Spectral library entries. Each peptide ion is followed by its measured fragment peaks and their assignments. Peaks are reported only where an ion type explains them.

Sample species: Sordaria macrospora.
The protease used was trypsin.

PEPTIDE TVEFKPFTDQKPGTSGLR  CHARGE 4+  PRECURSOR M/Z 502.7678
ion at 173.129, 678 (a2)
ion at 175.118, 28 (y1)
ion at 201.124, 108 (b2)
ion at 217.133, 54 (int(PF-CO))
ion at 229.119, 19 (int(VE))
ion at 231.113, 34 (int(FT-H2O))
ion at 244.093, 16 (int(DQ))
ion at 245.129, 46 (int(PF))
ion at 249.124, 60 (int(FT))
ion at 276.171, 47 (int(FK))
ion at 346.177, 21 (int(PFT))
ion at 432.258, 19 (y4)
ion at 461.203, 86 (int(PFTD))
ion at 533.304, 35 (y5)
ion at 589.263, 32 (int(PFTDQ))
ion at 590.330, 106 (y6)
ion at 669.368, 51 (y7-H2O)
ion at 670.352, 31 (y7-NH3)
ion at 687.379, 1000 (y7)
ion at 717.358, 67 (int(PFTDQK))
ion at 815.472, 80 (y8)
ion at 926.509, 61 (y9-NH3)
ion at 943.530, 83 (y9)
ion at 1058.560, 29 (y10)
ion at 1159.614, 70 (y11)
ion at 1306.676, 46 (y12)
ion at 1385.714, 39 (y13-H2O)
ion at 1386.717, 41 (y13-NH3)
ion at 1403.724, 312 (y13)
ion at 1531.828, 63 (y14)
P(correct): 99%